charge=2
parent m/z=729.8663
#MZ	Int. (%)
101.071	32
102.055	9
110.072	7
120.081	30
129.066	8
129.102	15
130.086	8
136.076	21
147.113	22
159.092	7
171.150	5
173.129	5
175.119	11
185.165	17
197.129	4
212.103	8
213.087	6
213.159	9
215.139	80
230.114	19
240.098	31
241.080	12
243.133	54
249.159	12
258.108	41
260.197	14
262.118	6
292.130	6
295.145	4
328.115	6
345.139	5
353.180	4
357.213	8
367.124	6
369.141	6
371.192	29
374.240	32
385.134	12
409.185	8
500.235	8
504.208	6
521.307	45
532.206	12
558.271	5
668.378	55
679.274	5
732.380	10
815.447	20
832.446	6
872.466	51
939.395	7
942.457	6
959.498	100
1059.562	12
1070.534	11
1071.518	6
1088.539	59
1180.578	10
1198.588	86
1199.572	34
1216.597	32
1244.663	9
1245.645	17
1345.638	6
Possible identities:
#1 LEQESGFFFNIK (99%)
Modified residues: none; Chemical formula: C69H99N15O20; Error: -0.7 ppm; Backbone bonds with an ion: 11 of 11; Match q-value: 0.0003
Assignments: immonium Q 101.071 | immonium E 102.055 | immonium F 120.081 | y1-H2O 129.102 | y1-NH3 130.086 | y1 147.113 | a2 215.139 | int. EQ-CO 230.114 | int. EQ-H2O 240.098 | b2 243.133 | int. EQ 258.108 | y2 260.197 | int. FN 262.118 | int. SGF 292.130 | int. FF 295.145 | int. QES 345.139 | b3-H2O 353.180 | y3-NH3 357.213 | b3 371.192 | y3 374.240 | int. FFN 409.185 | b4 500.235 | y4 521.307 | y5 668.378 | y6 815.447 | y7 872.466 | y8 959.498 | y9-H2O 1070.534 | y9-NH3 1071.518 | y9 1088.539 | y10-H2O 1198.588 | y10-NH3 1199.572 | y10 1216.597 | y11 1345.638

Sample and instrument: Sampled organism(s): Arabidopsis thaliana. Recorded for this sample: strain: Col-0; material: root; treatment: biotin 150 µM, 1 h; extract: streptavidin pull-down of biotinylated proteins. enzyme=trypsin. MS instrument: Q Exactive HF. The software merged each recognised isotope cluster into one peak at charge 1.